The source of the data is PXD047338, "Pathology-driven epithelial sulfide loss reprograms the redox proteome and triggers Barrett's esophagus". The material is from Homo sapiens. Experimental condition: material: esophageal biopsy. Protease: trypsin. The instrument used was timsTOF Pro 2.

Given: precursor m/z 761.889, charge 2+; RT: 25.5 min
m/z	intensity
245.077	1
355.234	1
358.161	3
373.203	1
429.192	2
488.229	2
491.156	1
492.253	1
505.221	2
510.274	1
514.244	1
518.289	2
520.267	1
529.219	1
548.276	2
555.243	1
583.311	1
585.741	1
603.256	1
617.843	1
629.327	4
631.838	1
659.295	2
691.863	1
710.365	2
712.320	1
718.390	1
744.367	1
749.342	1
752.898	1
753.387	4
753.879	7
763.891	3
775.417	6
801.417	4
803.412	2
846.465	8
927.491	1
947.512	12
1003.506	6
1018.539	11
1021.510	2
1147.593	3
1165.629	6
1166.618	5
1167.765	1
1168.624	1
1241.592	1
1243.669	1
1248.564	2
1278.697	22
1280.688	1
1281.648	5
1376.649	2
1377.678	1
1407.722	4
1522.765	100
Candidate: DEIFATAKENEKK - high
Theoretical neutral mass: 1521.7675 Da | Explained intensity: 73% | Cleavages seen: 10 of 12 | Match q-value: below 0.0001 | Measured neutral mass: 1521.763 Da
Identified fragments: 245.077 b2, 358.161 b3, 505.221 b4, 518.289 y4, 583.311 y10^2, 629.327 y5-H2O, 659.295 b6-H2O, 752.898 precursor-H2O^2, 753.387 precursor-NH3^2, 775.417 y6, 846.465 y7, 947.512 y8, 1018.539 y9, 1147.593 y10-H2O, 1165.629 y10, 1248.564 b11, 1278.697 y11, 1376.649 b12, 1407.722 y12, 1522.765 precursor